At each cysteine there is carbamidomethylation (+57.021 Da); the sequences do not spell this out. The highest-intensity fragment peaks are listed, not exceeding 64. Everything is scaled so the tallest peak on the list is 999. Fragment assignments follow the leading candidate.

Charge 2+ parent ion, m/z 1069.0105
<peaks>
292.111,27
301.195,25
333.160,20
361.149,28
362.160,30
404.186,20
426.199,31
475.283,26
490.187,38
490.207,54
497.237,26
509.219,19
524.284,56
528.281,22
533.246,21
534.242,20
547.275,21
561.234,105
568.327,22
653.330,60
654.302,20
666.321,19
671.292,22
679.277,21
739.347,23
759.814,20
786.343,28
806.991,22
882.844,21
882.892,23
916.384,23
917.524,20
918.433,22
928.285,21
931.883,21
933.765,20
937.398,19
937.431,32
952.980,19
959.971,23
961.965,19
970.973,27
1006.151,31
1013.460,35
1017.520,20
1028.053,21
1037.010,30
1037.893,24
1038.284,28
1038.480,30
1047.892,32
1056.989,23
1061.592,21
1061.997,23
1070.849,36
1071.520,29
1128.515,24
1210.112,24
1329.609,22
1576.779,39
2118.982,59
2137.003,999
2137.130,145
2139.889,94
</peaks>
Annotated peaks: 333.16 -> a3, 361.15 -> b3, 426.20 -> b4-CH4SO, 490.19 -> b4, 497.24 -> b5-CH4SO, 524.28 -> y4, 561.23 -> b5, 653.33 -> y5, 786.34 -> b7, 1037.01 -> p-CH4SO^2+, 1576.78 -> y13, 2137.00 -> p
First choice: M[Oxidation]NVEAPQEVIDELETTFR
Certainty: likely
Observed mass: 2136.006 Da

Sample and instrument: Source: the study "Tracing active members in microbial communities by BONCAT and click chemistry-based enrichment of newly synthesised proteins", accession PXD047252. Organisms in this study: Saccharomyces cerevisiae and Escherichia coli str. K-12 substr. W3110. Sample details: extract: newly synthesised protein eluate (amino acid-blocked streptavidin beads). The peptides result from digestion with trypsin. Tandem mass spectra were obtained on Bruker Daltonics timsTOF series.